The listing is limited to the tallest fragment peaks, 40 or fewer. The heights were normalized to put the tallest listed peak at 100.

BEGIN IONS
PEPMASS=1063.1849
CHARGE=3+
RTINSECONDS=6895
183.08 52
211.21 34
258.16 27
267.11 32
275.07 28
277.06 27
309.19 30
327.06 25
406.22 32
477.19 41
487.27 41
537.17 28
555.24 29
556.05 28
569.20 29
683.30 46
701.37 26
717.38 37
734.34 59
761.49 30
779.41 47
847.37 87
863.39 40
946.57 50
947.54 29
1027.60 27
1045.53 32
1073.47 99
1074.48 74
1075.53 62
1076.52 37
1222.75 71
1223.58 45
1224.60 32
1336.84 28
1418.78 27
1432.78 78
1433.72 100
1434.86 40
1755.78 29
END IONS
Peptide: MYPTDD(-18.01)SAPLPAGTLDQPLFEVIQEAMQK - 10%; alternatively MYPTD(-18.01)DSAPLPAGTLDQPLFEVIQEAMQK - 10%; alternatively MYPT(-18.01)DDSAPLPAGTLDQPLFEVIQEAMQK - 5%; alternatively MYPTDDS(-18.01)APLPAGTLDQPLFEVIQEAMQK - 5%; alternatively none of these - 70%
The fragments leave the site open.
Measured neutral mass: 3186.533 Da
Identified fragments, taking the likeliest candidate:
mz,ion
258.16,y2-NH3
267.11,a2
275.07,y2
277.06,b2-H2O
406.22,y3
477.19,y4
537.17,b10++
734.34,y6
847.37,y7
863.39,b8
946.57,y8
947.54,y8 isotope
1073.47,b10
1074.48,b10 isotope
1075.53,y9
1076.52,y9 isotope
1222.75,y10
1223.58,y10 isotope
1432.78,y12
1755.78,b17

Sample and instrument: Biological source: Homo sapiens. Experimental condition: material: skeletal muscle biopsy; clinical group: healthy (no neuromuscular disorder); extract: whole tissue protein lysate, tryptic digest. Protease: trypsin. Peptides were fragmented with HCD and the spectra were recorded on Orbitrap Fusion Lumos. The fragment scans are low resolution (about ±0.5 m/z).